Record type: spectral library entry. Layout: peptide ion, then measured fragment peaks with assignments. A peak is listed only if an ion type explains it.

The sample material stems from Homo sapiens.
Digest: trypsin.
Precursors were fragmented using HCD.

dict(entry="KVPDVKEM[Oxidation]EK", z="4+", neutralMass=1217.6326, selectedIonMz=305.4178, mass_to_charge=[129.103, 130.087, 147.114, 210.162, 211.145, 228.172, 258.146, 276.156, 308.671, 325.225, 331.165, 332.157, 340.670, 390.206, 438.712, 440.254, 447.719, 488.237, 534.227, 552.239, 680.332], relInt=[1.00, 0.08, 0.12, 0.07, 0.06, 0.18, 0.07, 0.05, 0.10, 0.05, 0.08, 0.11, 0.18, 0.16, 0.06, 0.10, 0.09, 0.09, 0.09, 0.17, 0.14], label=["y1-H2O", "y1-NH3", "y1", "b2-H2O", "b2-NH3", "b2", "y2-H2O", "y2", "y5-CH4SO++", "b3", "y8+++", "y5-NH3++", "y5++", "y6++", "y7-H2O++", "b4", "y7++", "y4-CH4SO", "y4-H2O", "y4", "y5"])
Estimated probability: 99%

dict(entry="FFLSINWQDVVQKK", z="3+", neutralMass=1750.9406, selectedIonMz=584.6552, mass_to_charge=[101.071, 120.081, 129.103, 130.086, 147.113, 159.092, 173.129, 201.124, 228.134, 233.164, 261.160, 267.149, 273.134, 275.208, 295.144, 301.130, 315.167, 385.257, 403.267, 408.227, 428.252, 501.247, 502.340, 515.786, 564.295, 572.810, 601.408, 629.353, 664.354, 672.868, 704.374, 716.432, 720.399, 720.896, 721.402, 722.395, 729.410, 794.920, 802.942, 827.470, 844.483, 1030.567, 1127.587, 1144.616], relInt=[0.01, 1.00, 0.09, 0.03, 0.04, 0.09, 0.10, 0.07, 0.04, 0.05, 0.01, 0.51, 0.01, 0.05, 0.23, 0.03, 0.01, 0.01, 0.05, 0.01, 0.01, 0.01, 0.05, 0.03, 0.03, 0.07, 0.05, 0.09, 0.04, 0.20, 0.01, 0.09, 0.03, 0.04, 0.05, 0.01, 0.37, 0.01, 0.08, 0.01, 0.09, 0.07, 0.02, 0.09], label=["immonium Q", "immonium F", "y1-H2O", "y1-NH3", "y1", "immonium W", "internal LS-CO", "internal LS", "internal IN", "internal FL-CO", "internal FL", "a2", "internal NW-CO", "y2", "b2", "internal NW", "internal SIN", "y3-H2O", "y3", "b3", "internal LSIN", "internal SINW", "y4", "y8++", "y9-NH3++", "y9++", "y5", "y10++", "y11-NH3++", "y11++", "b6-H2O", "y6", "y12-H2O++", "y12-NH3++", "y12-NH3++ iso1", "b6", "y12++", "b13-NH3++", "y13++", "y7-NH3", "y7", "y8", "y9-NH3", "y9"])
Estimated probability: 99%